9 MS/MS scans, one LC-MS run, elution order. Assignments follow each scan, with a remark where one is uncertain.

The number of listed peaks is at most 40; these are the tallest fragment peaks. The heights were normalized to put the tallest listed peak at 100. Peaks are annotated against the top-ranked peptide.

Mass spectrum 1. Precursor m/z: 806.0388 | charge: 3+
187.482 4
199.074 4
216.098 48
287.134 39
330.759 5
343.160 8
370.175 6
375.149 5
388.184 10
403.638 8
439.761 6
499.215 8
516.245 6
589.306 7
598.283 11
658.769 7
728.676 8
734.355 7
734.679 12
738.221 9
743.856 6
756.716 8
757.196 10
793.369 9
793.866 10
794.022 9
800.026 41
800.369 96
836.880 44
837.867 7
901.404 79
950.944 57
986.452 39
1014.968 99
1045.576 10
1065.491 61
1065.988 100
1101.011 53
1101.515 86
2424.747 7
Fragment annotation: y15 2+ (793.369) | y16 2+ +S (836.880) | y17 2+ +E (901.404) | y18 2+ +V (950.944) | y19 2+ +A (986.452) | y20 2+ +G (1014.968) | y21 2+ +T (1065.491) | y22 2+ +A (1101.011) | b2 +TN (216.098) | b3 +A (287.134) | b4 +T (388.184) | b6 +GA (516.245) | b2-NH3 (199.074) | b4-H2O (370.175) | b6-NH3 (499.215) | b7-NH3 (598.283) | b17-NH3 2+ (793.866) | parent-H2O 3+ (800.026) | parent-NH3 3+ (800.369) | y21 2+ M+1 (1065.988) | y22 2+ M+1 (1101.515)
Candidate: TNATGAVESTSQAGDRGSVSSYDR
Chance of being right: 90%
Also possible: none found

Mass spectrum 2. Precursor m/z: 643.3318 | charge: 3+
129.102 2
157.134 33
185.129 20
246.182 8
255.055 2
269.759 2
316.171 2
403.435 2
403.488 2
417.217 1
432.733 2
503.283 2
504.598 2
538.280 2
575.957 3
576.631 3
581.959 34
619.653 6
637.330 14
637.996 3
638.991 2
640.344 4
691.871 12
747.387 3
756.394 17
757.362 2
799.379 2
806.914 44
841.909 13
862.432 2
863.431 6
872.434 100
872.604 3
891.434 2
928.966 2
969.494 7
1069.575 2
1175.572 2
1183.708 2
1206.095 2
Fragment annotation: y2 +VK (246.182) | y4 +QE (503.283) | y5 +H (640.344) | y8 +SEL (969.494) | y12 2+ (691.871) | y13 2+ +E (756.394) | y14 2+ +T (806.914) | y14 3+ (538.280) | y15 2+ +M (872.434) | y15 3+ (581.959) | y16 2+ +I (928.966) | y16 3+ (619.653) | b2 +AI (185.129) | b3 +M (316.171) | b4 +T (417.217) | b11 (1175.572) | b15 2+ (841.909) | b16 2+ +V (891.434) | y1-H2O (129.102) | y7-H2O 2+ (432.733) | y13-H2O 2+ (747.387) | y15-H2O 2+ (863.431) | a2 (157.134) | parent-H2O 3+ (637.330)
Candidate: AIMTEADKVSELHQEVK
Chance of being right: 99%
Also possible: none found

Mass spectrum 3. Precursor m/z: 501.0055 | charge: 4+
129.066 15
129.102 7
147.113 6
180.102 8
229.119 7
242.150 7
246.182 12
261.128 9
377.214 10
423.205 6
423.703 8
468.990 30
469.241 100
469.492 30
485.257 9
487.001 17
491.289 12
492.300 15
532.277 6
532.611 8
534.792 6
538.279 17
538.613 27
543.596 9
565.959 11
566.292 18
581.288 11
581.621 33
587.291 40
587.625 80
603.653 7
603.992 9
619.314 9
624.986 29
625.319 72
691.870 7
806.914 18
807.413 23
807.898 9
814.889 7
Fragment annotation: y1 +K (147.113) | y2 +V (246.182) | y6 2+ (377.214) | y8 2+ +SE (485.257) | y9 2+ +V (534.792) | y12 2+ +ADK (691.870) | y14 2+ +TE (806.914) | y14 3+ (538.279) | y15 3+ +M(+15.99) (587.291) | y16 3+ +I (624.986) | y16 4+ (468.990) | b2 +GA (129.066) | b3 +I (242.150) | y1-H2O (129.102) | y14 3+ M+1 (538.613) | y15 3+ M+1 (587.625) | y14 2+ M+1 (807.413)
Candidate: GAIM(+15.99)TEADKVSELHQEVK
Chance of being right: 99%
Also possible: none found

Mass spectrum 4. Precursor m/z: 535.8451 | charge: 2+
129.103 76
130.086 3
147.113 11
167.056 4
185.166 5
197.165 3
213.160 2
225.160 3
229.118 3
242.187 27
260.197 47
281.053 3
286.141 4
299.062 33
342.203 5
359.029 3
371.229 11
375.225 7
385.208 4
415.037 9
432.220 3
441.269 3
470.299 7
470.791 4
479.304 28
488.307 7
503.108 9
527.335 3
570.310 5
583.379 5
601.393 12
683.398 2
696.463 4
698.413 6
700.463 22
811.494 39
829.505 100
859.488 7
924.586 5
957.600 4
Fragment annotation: y1 +K (147.113) | y2 +I (260.197) | y3 +D (375.225) | y4 +L (488.307) | y5 +L (601.393) | y6 +V (700.463) | y7 +E (829.505) | y8 +K (957.600) | y8 2+ (479.304) | b2 +LK (242.187) | b3 +E (371.229) | b4 +V (470.299) | b5 +L (583.379) | b6 +L (696.463) | b7 +D (811.494) | b8 +I (924.586) | y1-H2O (129.103) | y1-NH3 (130.086) | y8-NH3 2+ (470.791) | b2-NH3 (225.160) | parent-NH3 2+ (527.335) | internal VL-CO (185.166) | internal VL (213.160) | internal EV (229.118) | internal EVL (342.203) | internal VLLD (441.269)
Candidate: LKEVLLDIK
Chance of being right: 99%
Also possible: none found

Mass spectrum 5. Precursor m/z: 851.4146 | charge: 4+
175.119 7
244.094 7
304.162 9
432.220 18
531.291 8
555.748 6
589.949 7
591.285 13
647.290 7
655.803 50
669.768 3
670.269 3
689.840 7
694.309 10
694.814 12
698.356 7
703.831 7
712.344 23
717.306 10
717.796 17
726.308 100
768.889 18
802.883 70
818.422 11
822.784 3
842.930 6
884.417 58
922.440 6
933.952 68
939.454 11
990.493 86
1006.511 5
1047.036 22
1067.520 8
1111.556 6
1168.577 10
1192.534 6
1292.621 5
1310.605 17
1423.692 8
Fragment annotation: y12 2+ (689.840) | y14 2+ +PE (802.883) | y15 2+ +Y (884.417) | y15 3+ (589.949) | y16 2+ +V (933.952) | y17 2+ +I (990.493) | y18 2+ +I (1047.036) | y18 3+ (698.356) | y19 2+ +E (1111.556) | y20 2+ +N (1168.577) | b9 (939.454) | b10 +Q (1067.520) | b12 +NE (1310.605) | b13 +I (1423.692) | b9-NH3 (922.440) | internal EN (244.094)
Candidate: SLGPNQENVQNEIIVYPENTEDNMKN(+0.98)GVKK
Chance of being right: 65%
Also possible: SLGPNQENVQNEIIVYPEN(+0.98)TEDNMKNGVKK - 15%; SLGPNQENVQNEIIVYPENTEDN(+0.98)MKNGVKK - 10%
Same sequence; the site is what is uncertain.

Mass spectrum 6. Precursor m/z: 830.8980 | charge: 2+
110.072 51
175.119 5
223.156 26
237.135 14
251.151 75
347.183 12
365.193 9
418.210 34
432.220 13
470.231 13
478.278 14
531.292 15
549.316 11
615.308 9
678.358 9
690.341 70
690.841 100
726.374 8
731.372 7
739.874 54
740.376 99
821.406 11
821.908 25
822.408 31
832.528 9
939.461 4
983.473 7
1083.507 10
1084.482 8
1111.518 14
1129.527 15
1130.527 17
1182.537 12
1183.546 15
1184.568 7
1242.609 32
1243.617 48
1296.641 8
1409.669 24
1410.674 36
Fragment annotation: y3 +HVY (418.210) | y4 +I (531.292) | y10 (1183.546) | y12 +NL (1410.674) | b2 +HL (251.151) | b3 +N (365.193) | b4 +L (478.278) | b5 +A (549.316) | b6 +E (678.358) | b10 (1130.527) | b11 +I (1243.617) | b12 2+ +H (690.841) | b13 2+ +V (740.376) | b3-H2O (347.183) | b13-H2O 2+ (731.372) | a2 (223.156) | parent-H2O 2+ (821.908) | internal HV (237.135) | imm H (110.072) | parent-H2O 2+ M+1 (822.408)
Candidate: HLNLAEN(+0.98)SSYIHVY
Chance of being right: 90%
Also possible: none found

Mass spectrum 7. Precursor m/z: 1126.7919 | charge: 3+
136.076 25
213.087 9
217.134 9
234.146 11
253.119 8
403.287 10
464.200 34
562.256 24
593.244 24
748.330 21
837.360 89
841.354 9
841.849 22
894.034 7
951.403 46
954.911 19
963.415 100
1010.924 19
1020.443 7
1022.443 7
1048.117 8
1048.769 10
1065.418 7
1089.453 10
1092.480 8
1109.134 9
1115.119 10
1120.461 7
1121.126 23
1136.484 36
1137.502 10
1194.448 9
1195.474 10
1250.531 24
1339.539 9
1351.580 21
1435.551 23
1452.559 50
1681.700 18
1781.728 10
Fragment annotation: y2 +SK (234.146) | y4 +DD (464.200) | y5 +E (593.244) | y7 +PF (837.360) | y8 +N (951.403) | y9 +A (1022.443) | y11 +GG (1136.484) | y12 +N (1250.531) | y13 +T (1351.580) | y17 (1681.700) | y17 2+ (841.354) | y19 2+ +PF (963.415) | y20 2+ +N (1020.443) | b5 (562.256) | b6 +W (748.330) | b9 +SDD (1065.418) | b13 (1452.559) | parent-H2O 3+ (1120.461) | imm Y (136.076) | y17 2+ M+1 (841.849)
Candidate: PYATEWSDDESGNPFGGSETNGGANPFEDDSK selected as M+1
Chance of being right: 90%
Also possible: none found

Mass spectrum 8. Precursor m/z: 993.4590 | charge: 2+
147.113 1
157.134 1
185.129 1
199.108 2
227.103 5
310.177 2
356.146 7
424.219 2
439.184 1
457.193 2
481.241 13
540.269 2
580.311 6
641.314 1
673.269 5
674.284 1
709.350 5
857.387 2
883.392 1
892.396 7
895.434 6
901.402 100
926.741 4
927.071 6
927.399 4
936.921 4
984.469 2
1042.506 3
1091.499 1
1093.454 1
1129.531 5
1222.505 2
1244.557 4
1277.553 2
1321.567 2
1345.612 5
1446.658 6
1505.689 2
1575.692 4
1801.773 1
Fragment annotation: y1 +K (147.113) | y2 +Y (310.177) | y3 +N (424.219) | y4 +G (481.241) | y5 +V (580.311) | y6 +E (709.350) | y7 +W (895.434) | y8 +F (1042.506) | y9 +S (1129.531) | y10 +D (1244.557) | y11 +T (1345.612) | y12 +T (1446.658) | y13 +E (1575.692) | y15 +PE (1801.773) | y15 2+ (901.402) | y16 2+ +A (936.921) | b2 +LA (185.129) | b5 +PEE (540.269) | b6 +T (641.314) | b8 +TD (857.387) | b10 +SF (1091.499) | b11 +W (1277.553) | b13 +EV (1505.689) | y15-H2O 2+ (892.396) | a2 (157.134) | parent-H2O 2+ (984.469) | internal PE-CO (199.108) | internal PE (227.103) | internal PEE (356.146) | internal PEET (457.193) | internal PEETTD (673.269)
Candidate: LAPEETTDSFWEVGNYK
Chance of being right: 99%
Also possible: none found

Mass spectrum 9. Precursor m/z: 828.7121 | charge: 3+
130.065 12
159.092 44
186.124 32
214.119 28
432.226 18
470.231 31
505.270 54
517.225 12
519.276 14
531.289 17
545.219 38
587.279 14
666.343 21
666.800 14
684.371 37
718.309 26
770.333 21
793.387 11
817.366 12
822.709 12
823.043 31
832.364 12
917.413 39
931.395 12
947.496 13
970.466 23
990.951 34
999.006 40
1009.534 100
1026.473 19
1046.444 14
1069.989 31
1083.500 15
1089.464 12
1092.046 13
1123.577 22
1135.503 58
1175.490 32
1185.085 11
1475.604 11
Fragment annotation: y6 (684.371) | y9 +PDL (1009.534) | y9 2+ (505.270) | y10 +N (1123.577) | y16 2+ (970.466) | b4 (545.219) | b6 +PQ (770.333) | b8 +FE (1046.444) | b9 +E (1175.490) | b11 +WN (1475.604) | a4 (517.225) | parent-H2O 3+ (822.709) | parent-NH3 3+ (823.043) | imm W (159.092)
Candidate: PM(+15.99)NWPQFEEWNPDLPHTTTK
Chance of being right: 90%
Also possible: none found

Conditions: The specimen is from Homo sapiens. Fragmentation method: HCD.